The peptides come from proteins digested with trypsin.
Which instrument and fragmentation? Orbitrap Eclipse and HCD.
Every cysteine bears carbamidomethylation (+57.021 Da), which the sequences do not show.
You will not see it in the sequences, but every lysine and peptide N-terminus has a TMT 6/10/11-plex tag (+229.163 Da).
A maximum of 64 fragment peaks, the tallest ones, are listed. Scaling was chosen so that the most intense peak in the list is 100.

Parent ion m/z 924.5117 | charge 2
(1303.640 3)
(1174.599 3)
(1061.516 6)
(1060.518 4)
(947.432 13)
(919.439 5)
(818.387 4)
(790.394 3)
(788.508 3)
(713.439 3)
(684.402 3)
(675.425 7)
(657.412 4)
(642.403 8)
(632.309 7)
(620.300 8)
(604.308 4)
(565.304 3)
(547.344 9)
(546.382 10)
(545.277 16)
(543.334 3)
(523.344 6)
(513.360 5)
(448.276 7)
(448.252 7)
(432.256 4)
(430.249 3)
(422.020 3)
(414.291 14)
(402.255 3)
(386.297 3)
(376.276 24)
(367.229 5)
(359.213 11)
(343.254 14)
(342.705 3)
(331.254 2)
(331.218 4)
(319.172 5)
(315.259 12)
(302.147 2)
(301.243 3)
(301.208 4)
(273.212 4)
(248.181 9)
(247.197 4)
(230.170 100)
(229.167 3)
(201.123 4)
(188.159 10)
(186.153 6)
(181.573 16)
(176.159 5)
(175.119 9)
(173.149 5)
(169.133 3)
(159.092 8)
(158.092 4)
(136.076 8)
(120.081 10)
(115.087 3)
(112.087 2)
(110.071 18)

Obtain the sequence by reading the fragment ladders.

At charge 2+, a precursor m/z of 924.5117 gives a neutral mass of 1847.009 Da.

The y-ion series, read from the C-terminus, with a start of 19.018 (water plus a proton):
y1 376.276: +357.258 = K(+229.16)
y3 546.382: +170.106 = possibly A + V, or G + L/I (order not shown)
y4 675.425: +129.043 = E
y5 788.508: +113.083 = L/I
Intact peptide (MH+) less the final y ion: 1059.51 = a gap, left open

Starting from a proton (1.007), the b series reads from the N-terminus:
b1 359.213: +358.206 = E with the terminal +229.16
b2 430.249: +71.036 = A
b3 545.277: +115.028 = D
b4 632.309: +87.032 = S
b5 818.387: +186.078 = W
b6 947.432: +129.045 = E
b7 1060.518: +113.086 = L/I

These singly charged ions give only part of the sequence: EADSWELLE[170.106]K. Mass does not tell L from I, so L stands for either.

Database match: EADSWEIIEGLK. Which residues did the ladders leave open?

GL weighs 170.106, for the gap of 170.106.
Calculated mass 1847.008 Da; observed 1847.009 Da.

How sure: 99%
Annotation: {"whole tag": 230.170, "y1": 376.276, "b3": 545.277, "b6": 947.432, "b1": 359.213, "y3": 546.382, "immonium W": 159.092, "b4": 632.309, "y4": 675.425, "a6": 919.439, "a1": 331.218, "b7": 1060.518, "b5": 818.387, "y4-H2O": 657.412, "b2": 430.249, "a2": 402.255, "y5": 788.508, "a5": 790.394}